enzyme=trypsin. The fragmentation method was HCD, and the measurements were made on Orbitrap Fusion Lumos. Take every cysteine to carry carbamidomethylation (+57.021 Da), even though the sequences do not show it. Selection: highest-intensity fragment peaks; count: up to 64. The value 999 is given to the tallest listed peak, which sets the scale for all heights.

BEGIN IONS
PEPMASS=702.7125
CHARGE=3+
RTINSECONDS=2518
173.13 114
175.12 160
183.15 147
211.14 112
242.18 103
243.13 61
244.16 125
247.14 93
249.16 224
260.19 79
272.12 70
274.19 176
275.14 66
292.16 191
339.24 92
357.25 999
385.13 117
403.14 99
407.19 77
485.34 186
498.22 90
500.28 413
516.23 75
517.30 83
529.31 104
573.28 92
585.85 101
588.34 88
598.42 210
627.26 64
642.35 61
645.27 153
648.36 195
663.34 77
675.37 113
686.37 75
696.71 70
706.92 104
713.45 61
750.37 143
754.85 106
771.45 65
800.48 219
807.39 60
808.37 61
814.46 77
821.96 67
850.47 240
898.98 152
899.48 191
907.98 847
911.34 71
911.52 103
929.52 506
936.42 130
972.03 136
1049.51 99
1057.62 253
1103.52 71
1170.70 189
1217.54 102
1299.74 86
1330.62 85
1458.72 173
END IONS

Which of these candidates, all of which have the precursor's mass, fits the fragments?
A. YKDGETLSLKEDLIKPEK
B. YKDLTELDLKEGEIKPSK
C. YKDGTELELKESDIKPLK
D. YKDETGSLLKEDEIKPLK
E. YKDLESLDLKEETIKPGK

C (YKDGTELELKESDIKPLK). b and y ions that find a matching peak: 9 for A, 6 for B, 23 for C, 11 for D and 5 for E.

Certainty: 0.99
Labelled peaks: 183.15 [int(PL-CO)] | 211.14 [int(PL)] | 242.18 [y2-H2O] | 243.13 [int(EL)] | 260.19 [y2] | 275.14 [b2-NH3] | 292.16 [b2] | 339.24 [y3-H2O] | 357.25 [y3] | 403.14 [int(DGTE)] | 407.19 [b3] | 485.34 [y4] | 529.31 [y9++] | 585.85 [y10++] | 598.42 [y5] | 648.36 [y17+++] | 696.71 [precursor-H2O+++] | 706.92 [y12++] | 713.45 [y6] | 754.85 [b13++] | 800.48 [y7] | 807.39 [b7] | 821.96 [y14++] | 850.47 [y15++] | 898.98 [y16-H2O++] | 899.48 [y16-H2O++ 13C] | 907.98 [y16++] | 911.52 [y8-H2O] | 929.52 [y8] | 936.42 [b8] | 972.03 [y17++] | 1049.51 [b9] | 1057.62 [y9] | 1170.70 [y10] | 1299.74 [y11]